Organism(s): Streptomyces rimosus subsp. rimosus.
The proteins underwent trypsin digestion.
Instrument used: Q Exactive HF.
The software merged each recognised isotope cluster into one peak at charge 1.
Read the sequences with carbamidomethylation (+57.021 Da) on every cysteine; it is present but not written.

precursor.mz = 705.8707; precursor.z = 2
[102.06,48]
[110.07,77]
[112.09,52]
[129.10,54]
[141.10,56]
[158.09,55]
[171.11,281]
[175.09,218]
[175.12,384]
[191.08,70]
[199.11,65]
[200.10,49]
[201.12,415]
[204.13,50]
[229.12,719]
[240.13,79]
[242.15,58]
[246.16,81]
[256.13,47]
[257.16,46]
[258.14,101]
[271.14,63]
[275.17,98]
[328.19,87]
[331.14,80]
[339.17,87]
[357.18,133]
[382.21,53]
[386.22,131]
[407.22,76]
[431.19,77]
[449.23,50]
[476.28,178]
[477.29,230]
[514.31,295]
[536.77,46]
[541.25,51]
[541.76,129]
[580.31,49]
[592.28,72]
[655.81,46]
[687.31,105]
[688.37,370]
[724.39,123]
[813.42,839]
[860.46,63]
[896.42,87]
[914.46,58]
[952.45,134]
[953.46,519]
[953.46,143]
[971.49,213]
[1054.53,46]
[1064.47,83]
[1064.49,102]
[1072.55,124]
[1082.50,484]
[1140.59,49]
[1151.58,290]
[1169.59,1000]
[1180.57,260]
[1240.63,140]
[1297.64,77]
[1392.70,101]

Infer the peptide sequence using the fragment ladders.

For precursor m/z 705.8707 and charge 2+: neutral mass 1409.727 Da.

y fragments, read from the C-terminus, starting with one water and one proton (19.018):
y1 175.12: +156.10 = R
y3 386.22: +211.10 = possibly N + P (order not shown)
y4 514.31: +128.09 = K
y? 813.42: +299.11 = a gap, left open
y? 914.46: +101.04 = T
y? 971.49: +57.03 = G
y? 1072.55: +101.06 = T
y? 1169.59: +97.04 = P
y? 1240.63: +71.04 = A
y? 1297.64: +57.01 = G
From the end of the y ladder to the whole peptide (MH+): 113.09 = L/I

The b series is read from the N-terminus and starts from a proton (1.007):
b2 171.11: +170.10 = possibly A + V, or G + L/I (order not shown)
b3 242.15: +71.04 = A

These steps get as far as LGAPTGT<gap 299.11>K<gap 211.10>R, leaving the gaps open. Any L could be I.

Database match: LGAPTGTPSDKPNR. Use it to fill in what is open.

- PSD: calculated 299.112, observed 299.11
- PN: calculated 211.096, observed 211.10
The whole peptide comes to 1409.726 Da, against 1409.727 measured.

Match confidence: confident
Fragment annotation: 112.09: imm. R-17, 158.09: y1-17, 171.11: b2, 175.12: y1, 199.11: PT internal, 242.15: b3, 256.13: PTG internal, 357.18: PTGT internal, 386.22: y3, 407.22: y7^2, 514.31: y4, 536.77: y10^2, 580.31: b7-18, 813.42: y7, 914.46: y8, 971.49: y9, 1054.53: y10-18, 1072.55: y10, 1151.58: y11-18, 1169.59: y11, 1240.63: y12, 1297.64: y13